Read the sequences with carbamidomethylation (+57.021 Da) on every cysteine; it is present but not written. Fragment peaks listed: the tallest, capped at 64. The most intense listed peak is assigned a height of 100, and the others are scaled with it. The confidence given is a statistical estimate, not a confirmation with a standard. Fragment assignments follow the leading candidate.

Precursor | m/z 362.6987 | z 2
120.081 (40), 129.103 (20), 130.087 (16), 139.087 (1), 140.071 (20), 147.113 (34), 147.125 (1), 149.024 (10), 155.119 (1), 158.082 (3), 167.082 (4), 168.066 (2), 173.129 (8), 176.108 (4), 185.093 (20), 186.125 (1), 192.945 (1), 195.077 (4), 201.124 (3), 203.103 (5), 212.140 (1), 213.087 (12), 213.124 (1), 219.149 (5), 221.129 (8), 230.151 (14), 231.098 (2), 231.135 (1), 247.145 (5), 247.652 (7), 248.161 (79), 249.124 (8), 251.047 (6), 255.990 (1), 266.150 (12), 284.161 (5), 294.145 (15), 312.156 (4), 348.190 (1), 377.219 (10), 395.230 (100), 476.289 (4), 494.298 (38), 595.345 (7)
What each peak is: 147.113 -> y1 +K | 248.161 -> y2 +T | 395.230 -> y3 +F | 494.298 -> y4 +V | 247.652 -> y4^2 | 595.345 -> y5 +T | 231.098 -> b2 +ET | 129.103 -> y1-H2O | 130.087 -> y1-NH3 | 230.151 -> y2-H2O | 231.135 -> y2-NH3 | 377.219 -> y3-H2O | 476.289 -> y4-H2O | 213.087 -> b2-H2O | 312.156 -> b3-H2O | 203.103 -> a2 | 173.129 -> internal-TV-CO | 201.124 -> internal-TV | 219.149 -> internal-VF-CO | 221.129 -> internal-FT-CO | 247.145 -> internal-VF | 249.124 -> internal-FT | 348.190 -> internal-TVF | 120.081 -> Imm-F
Possible peptides: {"ETVFTK": 0.99}
Monoisotopic mass: 723.3803 Da
Error: +3.5 ppm
Explained intensity: 79%
Bonds covered: 5 of 5

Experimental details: The sample was prepared from Homo sapiens. The technique used to fragment the peptides was HCD.